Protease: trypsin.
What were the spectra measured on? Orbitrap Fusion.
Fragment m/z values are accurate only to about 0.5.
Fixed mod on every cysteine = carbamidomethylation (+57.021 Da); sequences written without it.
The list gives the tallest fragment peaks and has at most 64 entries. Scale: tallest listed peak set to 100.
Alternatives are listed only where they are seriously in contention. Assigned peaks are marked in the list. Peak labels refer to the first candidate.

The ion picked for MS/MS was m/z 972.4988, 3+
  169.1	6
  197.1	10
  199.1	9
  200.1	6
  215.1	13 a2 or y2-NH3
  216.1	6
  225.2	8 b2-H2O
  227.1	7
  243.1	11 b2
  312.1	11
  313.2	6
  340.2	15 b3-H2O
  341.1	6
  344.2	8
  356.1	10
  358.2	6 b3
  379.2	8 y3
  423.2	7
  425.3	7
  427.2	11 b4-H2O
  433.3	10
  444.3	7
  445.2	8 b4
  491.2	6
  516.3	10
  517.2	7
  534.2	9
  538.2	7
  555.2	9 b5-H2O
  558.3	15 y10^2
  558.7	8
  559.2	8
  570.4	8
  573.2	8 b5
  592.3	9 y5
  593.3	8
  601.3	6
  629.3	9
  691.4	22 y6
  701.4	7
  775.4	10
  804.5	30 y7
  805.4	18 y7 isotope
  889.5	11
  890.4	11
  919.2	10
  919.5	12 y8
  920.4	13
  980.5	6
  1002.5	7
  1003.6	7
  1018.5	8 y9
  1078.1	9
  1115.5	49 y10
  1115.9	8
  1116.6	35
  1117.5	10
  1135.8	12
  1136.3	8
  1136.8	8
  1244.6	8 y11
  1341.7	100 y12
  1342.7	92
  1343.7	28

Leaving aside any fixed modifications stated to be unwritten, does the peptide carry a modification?
None to report.

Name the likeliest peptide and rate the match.
EIDSQPTYATLQNIPEPVDIVNVFGR
Confidence: 0.99

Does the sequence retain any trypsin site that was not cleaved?
No site was missed.